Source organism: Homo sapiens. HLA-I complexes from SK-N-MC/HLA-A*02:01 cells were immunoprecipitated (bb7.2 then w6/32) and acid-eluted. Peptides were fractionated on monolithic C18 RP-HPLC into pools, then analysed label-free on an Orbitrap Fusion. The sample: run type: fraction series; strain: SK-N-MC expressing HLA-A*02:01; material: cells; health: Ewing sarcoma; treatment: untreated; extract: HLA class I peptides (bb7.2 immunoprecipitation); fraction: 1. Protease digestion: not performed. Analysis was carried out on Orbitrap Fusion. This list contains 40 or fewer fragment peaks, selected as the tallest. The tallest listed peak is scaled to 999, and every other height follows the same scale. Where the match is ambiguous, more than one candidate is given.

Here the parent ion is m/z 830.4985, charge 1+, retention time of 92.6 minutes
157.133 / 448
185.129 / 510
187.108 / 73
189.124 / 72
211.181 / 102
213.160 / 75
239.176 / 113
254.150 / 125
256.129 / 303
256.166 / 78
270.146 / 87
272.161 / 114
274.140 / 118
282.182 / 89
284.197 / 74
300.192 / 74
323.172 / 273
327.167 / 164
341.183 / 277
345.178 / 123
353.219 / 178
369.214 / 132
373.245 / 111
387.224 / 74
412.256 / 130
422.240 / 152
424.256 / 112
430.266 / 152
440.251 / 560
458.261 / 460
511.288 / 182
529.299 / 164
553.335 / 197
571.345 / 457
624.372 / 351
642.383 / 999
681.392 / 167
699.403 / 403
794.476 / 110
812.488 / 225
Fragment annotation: 157.133 a2, 185.129 b2, 187.108 internal-SV, 189.124 y2, 213.160 internal-VL, 256.129 internal-SSV-H2O, 272.161 b3, 274.140 internal-SSV, 282.182 internal-SVL-H2O, 284.197 internal-VLA, 300.192 internal-SVL, 341.183 b4-H2O, 373.245 y4, 387.224 internal-LSSV, 430.266 a5, 440.251 b5-H2O, 458.261 b5, 553.335 b6-H2O, 571.345 b6, 624.372 b7-H2O, 642.383 b7, 681.392 b8-H2O, 699.403 b8, 812.488 prec-H2O
Interpretation: ALSSVLAGL (prob. 95%)
Precursor error: +0.4 ppm
Matched intensity: 74%
Bond coverage: 6 of 8
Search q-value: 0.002
From protein: Cationic amino acid transporter 3 (SLC7A3, Q8WY07)
Location: 74-82
Measured neutral mass: 829.491 Da
Stretches of unproven order: A1-L2, S4-V5